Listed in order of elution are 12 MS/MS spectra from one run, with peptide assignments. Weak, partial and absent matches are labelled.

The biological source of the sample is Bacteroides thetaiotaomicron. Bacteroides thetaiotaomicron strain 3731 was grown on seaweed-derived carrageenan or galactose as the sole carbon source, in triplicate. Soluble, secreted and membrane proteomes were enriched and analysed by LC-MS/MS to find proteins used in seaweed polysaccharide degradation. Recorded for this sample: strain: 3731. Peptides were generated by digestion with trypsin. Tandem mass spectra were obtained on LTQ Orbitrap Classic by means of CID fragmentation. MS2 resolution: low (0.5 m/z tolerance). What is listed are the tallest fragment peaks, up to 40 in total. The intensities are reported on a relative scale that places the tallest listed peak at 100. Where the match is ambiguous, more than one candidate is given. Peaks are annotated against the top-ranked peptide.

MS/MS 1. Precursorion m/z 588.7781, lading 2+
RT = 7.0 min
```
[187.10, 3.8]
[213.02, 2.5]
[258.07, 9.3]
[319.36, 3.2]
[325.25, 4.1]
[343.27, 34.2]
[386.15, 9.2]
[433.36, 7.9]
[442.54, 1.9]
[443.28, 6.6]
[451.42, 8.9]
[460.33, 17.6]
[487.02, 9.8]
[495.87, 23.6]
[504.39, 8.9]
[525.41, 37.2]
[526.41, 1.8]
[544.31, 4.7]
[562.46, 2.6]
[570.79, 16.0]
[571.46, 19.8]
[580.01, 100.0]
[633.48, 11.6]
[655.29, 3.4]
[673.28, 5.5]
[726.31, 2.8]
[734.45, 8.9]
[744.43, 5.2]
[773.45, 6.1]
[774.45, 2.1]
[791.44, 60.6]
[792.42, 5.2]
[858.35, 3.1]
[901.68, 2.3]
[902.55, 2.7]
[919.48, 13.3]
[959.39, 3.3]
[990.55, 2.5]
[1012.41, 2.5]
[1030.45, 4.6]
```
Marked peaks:
m/z 319.36: y3 +TAK
m/z 433.36: y4 +N
m/z 504.39: y5 +A
m/z 633.48: y6 +E
m/z 734.45: y7 +T
m/z 791.44: y8 +G
m/z 919.48: y9 +Q
m/z 460.33: y9++
m/z 990.55: y10 +A
m/z 495.87: y10++
m/z 187.10: b2 +DA
m/z 258.07: b3 +A
m/z 386.15: b4 +Q
m/z 443.28: b5 +G
m/z 544.31: b6 +T
m/z 673.28: b7 +E
m/z 744.43: b8 +A
m/z 858.35: b9 +N
m/z 959.39: b10 +T
m/z 1030.45: b11 +A
m/z 773.45: y8-H2O
m/z 902.55: y9-NH3
m/z 451.42: y9-H2O++
m/z 487.02: y10-H2O++
m/z 655.29: b7-H2O
m/z 726.31: b8-H2O
m/z 1012.41: b11-H2O
m/z 580.01: precursor-H2O++
m/z 792.42: y8 isotope
Candidate: DAAQGTEANTAK
Posterior probability: 99%
Other contenders: none found
Theoretical neutral mass: 1175.5418 Da
Explained intensity: 74%

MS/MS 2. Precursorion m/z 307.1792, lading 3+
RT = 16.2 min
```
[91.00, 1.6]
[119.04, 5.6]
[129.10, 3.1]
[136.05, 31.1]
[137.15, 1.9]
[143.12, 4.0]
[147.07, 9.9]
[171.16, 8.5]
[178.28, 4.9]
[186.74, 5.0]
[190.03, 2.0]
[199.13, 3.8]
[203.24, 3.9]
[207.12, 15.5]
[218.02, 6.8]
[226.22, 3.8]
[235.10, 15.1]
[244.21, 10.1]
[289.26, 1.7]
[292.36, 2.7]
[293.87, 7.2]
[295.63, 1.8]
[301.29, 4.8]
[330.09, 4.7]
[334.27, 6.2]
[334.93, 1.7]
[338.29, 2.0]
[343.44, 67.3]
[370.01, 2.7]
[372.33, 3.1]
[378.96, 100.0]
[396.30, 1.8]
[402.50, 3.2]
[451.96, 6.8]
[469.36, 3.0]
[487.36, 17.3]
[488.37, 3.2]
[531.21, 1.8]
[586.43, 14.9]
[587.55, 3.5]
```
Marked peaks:
m/z 147.07: y1 +K
m/z 244.21: y2 +P
m/z 372.33: y3 +K
m/z 186.74: y3++
m/z 487.36: y4 +D
m/z 586.43: y5 +V
m/z 293.87: y5++
m/z 343.44: y6++ +V
m/z 378.96: y7++ +A
m/z 235.10: b2 +YA
m/z 334.27: b3 +V
m/z 129.10: y1-H2O
m/z 226.22: y2-H2O
m/z 469.36: y4-H2O
m/z 207.12: a2
m/z 136.05: imm(Y)
m/z 488.37: y4 isotope
m/z 587.55: y5 isotope
Candidate: YAVVDKPK
Posterior probability: 99%
Other contenders: none found
Theoretical neutral mass: 918.5175 Da
Explained intensity: 80%

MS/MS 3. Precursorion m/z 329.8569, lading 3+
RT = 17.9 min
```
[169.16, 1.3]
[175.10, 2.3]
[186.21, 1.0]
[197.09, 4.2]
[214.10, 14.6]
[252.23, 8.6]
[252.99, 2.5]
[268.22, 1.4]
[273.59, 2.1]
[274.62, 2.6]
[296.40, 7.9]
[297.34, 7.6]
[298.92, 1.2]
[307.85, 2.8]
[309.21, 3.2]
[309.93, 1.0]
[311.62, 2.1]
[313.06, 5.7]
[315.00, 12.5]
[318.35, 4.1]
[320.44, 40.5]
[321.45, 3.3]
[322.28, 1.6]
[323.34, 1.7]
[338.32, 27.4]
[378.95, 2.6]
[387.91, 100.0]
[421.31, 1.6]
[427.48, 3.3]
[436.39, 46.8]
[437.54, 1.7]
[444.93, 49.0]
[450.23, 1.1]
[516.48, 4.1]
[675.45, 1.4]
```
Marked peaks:
m/z 175.10: y1 +R
m/z 252.23: y4++ +TVK
m/z 338.32: y6++ +GD
m/z 387.91: y7++ +V
m/z 444.93: y8++ +N
m/z 214.10: b2 +VN
m/z 313.06: b3 +V
m/z 197.09: b2-NH3
Candidate: VNVGDTVKR
Posterior probability: 99%
Other contenders: none found
Theoretical neutral mass: 986.5509 Da
Explained intensity: 56%

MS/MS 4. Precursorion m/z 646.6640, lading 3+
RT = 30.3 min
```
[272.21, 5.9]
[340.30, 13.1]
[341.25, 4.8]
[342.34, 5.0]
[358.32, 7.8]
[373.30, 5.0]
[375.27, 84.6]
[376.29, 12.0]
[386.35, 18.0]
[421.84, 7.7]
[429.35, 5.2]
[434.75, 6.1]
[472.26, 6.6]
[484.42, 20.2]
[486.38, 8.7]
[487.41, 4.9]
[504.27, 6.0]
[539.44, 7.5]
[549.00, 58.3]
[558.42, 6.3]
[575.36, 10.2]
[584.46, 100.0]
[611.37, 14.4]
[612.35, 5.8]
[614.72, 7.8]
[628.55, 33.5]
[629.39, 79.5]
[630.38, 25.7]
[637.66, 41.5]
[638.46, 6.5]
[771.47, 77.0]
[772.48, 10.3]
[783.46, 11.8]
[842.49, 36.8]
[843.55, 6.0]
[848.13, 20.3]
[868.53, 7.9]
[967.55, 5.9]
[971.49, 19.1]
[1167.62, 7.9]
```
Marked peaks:
m/z 373.30: y3 +EPK
m/z 771.47: y7
m/z 386.35: y7++
m/z 842.49: y8 +A
m/z 421.84: y8++
m/z 971.49: y9 +E
m/z 486.38: y9++
m/z 558.42: b6
m/z 629.39: b7 +A
m/z 868.53: b10 +PAA
m/z 434.75: b10++
m/z 967.55: b11 +V
m/z 484.42: b11++
m/z 549.00: b12++ +E
m/z 1167.62: b13 +A
m/z 584.46: b13++
m/z 783.46: b17++
m/z 848.13: b18++ +E
m/z 611.37: b7-H2O
m/z 575.36: b13-H2O++
m/z 630.38: b7 isotope
m/z 772.48: y7 isotope
m/z 843.55: y8 isotope
Candidate: KSAEAAAPAAVEAPATEEPK
Posterior probability: 90%
Other contenders: none found
Theoretical neutral mass: 1936.9742 Da
Explained intensity: 69%

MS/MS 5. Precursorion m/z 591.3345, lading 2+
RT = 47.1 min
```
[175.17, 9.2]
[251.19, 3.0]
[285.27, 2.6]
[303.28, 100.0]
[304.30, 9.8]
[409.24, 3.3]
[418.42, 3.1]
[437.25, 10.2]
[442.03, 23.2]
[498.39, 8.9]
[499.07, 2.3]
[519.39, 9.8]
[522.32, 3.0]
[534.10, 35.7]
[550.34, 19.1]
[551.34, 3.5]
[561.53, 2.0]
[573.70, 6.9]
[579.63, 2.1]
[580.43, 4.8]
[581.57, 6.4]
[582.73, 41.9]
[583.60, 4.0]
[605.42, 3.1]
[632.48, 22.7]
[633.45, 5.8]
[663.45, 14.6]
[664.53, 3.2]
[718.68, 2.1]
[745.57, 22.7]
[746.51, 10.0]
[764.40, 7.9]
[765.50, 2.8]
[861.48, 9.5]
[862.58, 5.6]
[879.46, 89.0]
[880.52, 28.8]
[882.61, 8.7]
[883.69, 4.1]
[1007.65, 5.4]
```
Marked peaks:
m/z 175.17: y1 +R
m/z 303.28: y2 +K
m/z 418.42: y3 +D
m/z 519.39: y4 +T
m/z 632.48: y5 +L
m/z 745.57: y6 +L
m/z 882.61: y7 +H
m/z 442.03: y7++
m/z 498.39: y8++ +L
m/z 534.10: y9++ +A
m/z 437.25: b4
m/z 550.34: b5 +L
m/z 663.45: b6 +L
m/z 764.40: b7 +T
m/z 879.46: b8 +D
m/z 1007.65: b9 +K
m/z 285.27: y2-H2O
m/z 861.48: b8-H2O
m/z 409.24: a4
m/z 522.32: a5
m/z 582.73: precursor-H2O++
m/z 551.34: b5 isotope
m/z 633.45: y5 isotope
m/z 664.53: b6 isotope
m/z 765.50: b7 isotope
m/z 862.58: b8-H2O isotope
m/z 880.52: b8 isotope
m/z 883.69: y7 isotope
Candidate: DALHLLTDKR
Posterior probability: 99%
Other contenders: none found
Theoretical neutral mass: 1180.6564 Da
Explained intensity: 90%

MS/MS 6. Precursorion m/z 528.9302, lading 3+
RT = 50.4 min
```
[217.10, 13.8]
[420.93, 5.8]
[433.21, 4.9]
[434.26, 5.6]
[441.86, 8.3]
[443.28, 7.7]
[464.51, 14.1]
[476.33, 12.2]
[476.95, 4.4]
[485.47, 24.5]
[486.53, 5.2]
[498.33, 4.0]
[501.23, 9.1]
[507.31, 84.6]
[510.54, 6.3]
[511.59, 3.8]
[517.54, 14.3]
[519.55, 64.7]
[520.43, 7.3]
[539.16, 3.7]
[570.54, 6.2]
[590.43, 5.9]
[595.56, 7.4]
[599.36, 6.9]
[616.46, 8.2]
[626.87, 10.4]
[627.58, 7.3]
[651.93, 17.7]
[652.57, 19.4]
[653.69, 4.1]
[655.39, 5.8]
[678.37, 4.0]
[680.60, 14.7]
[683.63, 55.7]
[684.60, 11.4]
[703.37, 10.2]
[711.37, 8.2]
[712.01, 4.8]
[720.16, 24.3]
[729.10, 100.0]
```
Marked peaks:
m/z 590.43: y4
m/z 703.37: y5 +L
m/z 420.93: y6++ +H
m/z 485.47: y7++ +E
m/z 680.60: y10++ +FNE
m/z 729.10: y11++ +P
m/z 616.46: b5
m/z 441.86: b7++ +EH
m/z 498.33: b8++ +L
m/z 655.39: b10++ +QW
m/z 476.33: y7-H2O++
m/z 599.36: b5-NH3
m/z 720.16: b11++ or y11-H2O++
Candidate: KPFNEEHLQWEK
Posterior probability: 99%
Other contenders: none found
Theoretical neutral mass: 1583.7732 Da
Explained intensity: 36%

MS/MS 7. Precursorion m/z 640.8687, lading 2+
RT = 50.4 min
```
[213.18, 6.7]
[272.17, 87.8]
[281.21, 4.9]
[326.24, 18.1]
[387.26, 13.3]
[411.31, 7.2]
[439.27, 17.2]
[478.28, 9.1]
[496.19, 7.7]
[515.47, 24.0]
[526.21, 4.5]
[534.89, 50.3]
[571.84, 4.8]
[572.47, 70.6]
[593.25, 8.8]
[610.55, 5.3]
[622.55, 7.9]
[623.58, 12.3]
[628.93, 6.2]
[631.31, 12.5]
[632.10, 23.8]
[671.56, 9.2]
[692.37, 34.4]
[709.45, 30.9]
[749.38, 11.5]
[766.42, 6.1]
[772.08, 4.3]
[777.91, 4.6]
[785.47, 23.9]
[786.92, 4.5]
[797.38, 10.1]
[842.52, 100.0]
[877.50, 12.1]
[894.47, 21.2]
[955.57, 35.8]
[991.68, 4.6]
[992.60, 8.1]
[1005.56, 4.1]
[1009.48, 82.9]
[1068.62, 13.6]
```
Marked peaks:
m/z 272.17: y2 +PR
m/z 387.26: y3 +D
m/z 515.47: y4 +Q
m/z 572.47: y5 +G
m/z 671.56: y6 +V
m/z 785.47: y7 +N
m/z 842.52: y8 +G
m/z 955.57: y9 +I
m/z 1068.62: y10 +L
m/z 534.89: y10++
m/z 213.18: b2 +VI
m/z 326.24: b3 +L
m/z 439.27: b4 +I
m/z 496.19: b5 +G
m/z 610.55: b6 +N
m/z 709.45: b7 +V
m/z 766.42: b8 +G
m/z 894.47: b9 +Q
m/z 1009.48: b10 +D
m/z 749.38: b8-NH3
m/z 877.50: b9-NH3
m/z 991.68: b10-H2O
m/z 992.60: b10-NH3
m/z 411.31: a4
m/z 478.28: b5-H2O or y9++
m/z 632.10: precursor-H2O++
Candidate: VILIGNVGQDPR
Posterior probability: 99%
Other contenders: none found
Theoretical neutral mass: 1279.7248 Da
Explained intensity: 85%

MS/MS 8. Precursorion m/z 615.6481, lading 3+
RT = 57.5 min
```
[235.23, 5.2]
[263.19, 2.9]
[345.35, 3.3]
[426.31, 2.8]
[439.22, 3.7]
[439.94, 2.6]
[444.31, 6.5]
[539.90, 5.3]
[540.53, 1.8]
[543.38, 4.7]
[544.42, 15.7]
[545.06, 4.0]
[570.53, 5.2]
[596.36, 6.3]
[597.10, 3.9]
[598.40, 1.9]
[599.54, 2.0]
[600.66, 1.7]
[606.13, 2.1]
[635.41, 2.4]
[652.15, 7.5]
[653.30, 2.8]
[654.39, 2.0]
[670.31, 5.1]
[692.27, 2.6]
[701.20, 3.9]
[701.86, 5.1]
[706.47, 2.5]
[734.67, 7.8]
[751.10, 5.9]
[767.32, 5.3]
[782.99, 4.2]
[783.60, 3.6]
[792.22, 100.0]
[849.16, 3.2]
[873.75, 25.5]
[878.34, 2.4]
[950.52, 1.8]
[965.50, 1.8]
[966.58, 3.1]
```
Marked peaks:
m/z 345.35: y3 +TPK
m/z 444.31: y4 +V
m/z 543.38: y5 +V
m/z 706.47: y6 +Y
m/z 950.52: y8 +ED
m/z 539.90: y9++ +K
m/z 596.36: y10++ +I
m/z 792.22: y13++ +DEF
m/z 873.75: y14++ +Y
m/z 263.19: b2 +VY
m/z 767.32: b6
m/z 570.53: b9++ +KED
m/z 751.10: b12++ +YVV
m/z 426.31: y4-H2O
m/z 235.23: a2
Candidate: VYDEFIKEDYVVTPK
Posterior probability: 99%
Other contenders: none found
Theoretical neutral mass: 1843.9244 Da
Explained intensity: 65%

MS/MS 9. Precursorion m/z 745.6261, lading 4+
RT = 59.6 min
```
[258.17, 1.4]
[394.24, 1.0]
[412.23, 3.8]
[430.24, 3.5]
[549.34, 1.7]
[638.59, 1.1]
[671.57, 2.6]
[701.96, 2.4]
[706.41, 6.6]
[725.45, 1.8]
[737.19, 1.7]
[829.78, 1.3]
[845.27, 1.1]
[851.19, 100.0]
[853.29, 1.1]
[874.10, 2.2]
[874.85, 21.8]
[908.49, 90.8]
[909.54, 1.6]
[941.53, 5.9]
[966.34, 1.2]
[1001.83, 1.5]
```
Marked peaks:
m/z 671.57: y12++
m/z 874.85: y24+++
m/z 908.49: y25+++ +T
m/z 941.53: y26+++ +V
m/z 258.17: b3 +TGV
m/z 430.24: b5 +TA
m/z 412.23: b5-H2O
Candidate: TGVTAPAINVIENDKDYKVEMAAPGM[Oxidation]TK
Posterior probability: 50%
Other contenders: TGVTAPAINVIENDKDYKVEM[Oxidation]AAPGMTK - 10%
The doubt is over which residue is modified.

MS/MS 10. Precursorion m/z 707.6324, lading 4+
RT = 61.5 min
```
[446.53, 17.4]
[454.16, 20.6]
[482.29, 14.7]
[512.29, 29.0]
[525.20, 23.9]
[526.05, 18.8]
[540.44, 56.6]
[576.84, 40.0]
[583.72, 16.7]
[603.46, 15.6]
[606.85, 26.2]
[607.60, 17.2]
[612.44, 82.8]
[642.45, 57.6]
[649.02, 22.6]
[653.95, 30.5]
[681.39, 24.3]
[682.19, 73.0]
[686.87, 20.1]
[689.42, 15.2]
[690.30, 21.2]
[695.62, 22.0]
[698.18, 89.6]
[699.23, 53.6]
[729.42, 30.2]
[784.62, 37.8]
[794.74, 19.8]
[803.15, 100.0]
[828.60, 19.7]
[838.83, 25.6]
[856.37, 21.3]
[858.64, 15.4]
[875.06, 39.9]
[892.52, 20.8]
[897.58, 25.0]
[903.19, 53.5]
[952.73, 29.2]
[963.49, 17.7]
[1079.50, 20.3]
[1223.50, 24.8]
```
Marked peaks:
m/z 642.45: y6
m/z 784.62: y8 +AA
m/z 1079.50: y11 +PVV
m/z 540.44: y11++
m/z 803.15: y16++
m/z 838.83: y17++ +A
m/z 903.19: y18++ +E
m/z 952.73: y19++ +V
m/z 1223.50: b11
m/z 612.44: b11++
m/z 875.06: b16++
m/z 482.29: b4-NH3
m/z 681.39: b6-H2O
Candidate: QQELAEPQVEAPVEVTPVVAAPVTTPK
Posterior probability: 90%
Other contenders: none found
Theoretical neutral mass: 2826.5015 Da
Explained intensity: 43%

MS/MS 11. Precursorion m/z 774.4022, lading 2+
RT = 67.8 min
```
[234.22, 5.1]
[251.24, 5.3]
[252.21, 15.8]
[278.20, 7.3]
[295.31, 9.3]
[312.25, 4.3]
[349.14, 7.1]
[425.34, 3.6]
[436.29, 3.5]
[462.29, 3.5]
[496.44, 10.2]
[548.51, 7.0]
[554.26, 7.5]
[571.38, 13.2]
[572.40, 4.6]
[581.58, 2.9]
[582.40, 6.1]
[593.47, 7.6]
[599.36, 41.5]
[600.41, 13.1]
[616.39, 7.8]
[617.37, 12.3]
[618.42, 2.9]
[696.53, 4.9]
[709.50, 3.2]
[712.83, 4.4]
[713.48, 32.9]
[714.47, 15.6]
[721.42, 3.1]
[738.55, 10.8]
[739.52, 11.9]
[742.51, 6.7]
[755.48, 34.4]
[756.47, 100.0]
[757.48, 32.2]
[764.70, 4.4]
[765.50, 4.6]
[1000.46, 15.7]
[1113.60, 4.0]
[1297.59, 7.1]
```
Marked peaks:
m/z 278.20: y2 +MK
m/z 425.34: y3 +M[Oxidation]
m/z 1000.46: y8
m/z 1113.60: y9 +L
m/z 1297.59: y11 +AL
m/z 251.24: b2 +HL
m/z 617.37: a6
m/z 765.50: precursor-H2O++
Candidate: HLALLPYVTDM[Oxidation]MK
Posterior probability: 75%
Other contenders: HLALLPYVTDMM[Oxidation]K - 10%
The doubt is over which residue is modified.

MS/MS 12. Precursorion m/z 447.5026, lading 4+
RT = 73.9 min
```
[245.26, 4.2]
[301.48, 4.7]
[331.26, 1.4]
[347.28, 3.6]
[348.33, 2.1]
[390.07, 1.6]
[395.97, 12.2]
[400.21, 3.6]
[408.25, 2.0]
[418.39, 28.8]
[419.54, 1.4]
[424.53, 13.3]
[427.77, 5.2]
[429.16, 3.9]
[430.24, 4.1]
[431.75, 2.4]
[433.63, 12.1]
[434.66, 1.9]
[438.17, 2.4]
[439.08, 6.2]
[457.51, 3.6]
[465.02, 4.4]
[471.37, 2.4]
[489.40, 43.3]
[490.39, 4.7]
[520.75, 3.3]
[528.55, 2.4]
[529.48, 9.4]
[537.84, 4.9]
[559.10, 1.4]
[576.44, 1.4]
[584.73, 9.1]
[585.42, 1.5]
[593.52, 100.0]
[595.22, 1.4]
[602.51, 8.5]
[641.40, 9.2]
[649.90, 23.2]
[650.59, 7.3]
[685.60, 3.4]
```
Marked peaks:
m/z 347.28: y3 +TVK
m/z 418.39: y4 +A
m/z 489.40: y5 +A
m/z 602.51: y6 +I
m/z 430.24: y8++ +EQ
m/z 465.02: b8++
m/z 529.48: b9++ +E
m/z 593.52: b10++ +Q
m/z 395.97: b10+++
m/z 649.90: b11++ +I
m/z 471.37: y5-H2O
m/z 419.54: y4 isotope
m/z 490.39: y5 isotope
Candidate: KEDKNSIIEQIAATVK
Posterior probability: 90%
Other contenders: none found
Theoretical neutral mass: 1785.9836 Da
Explained intensity: 68%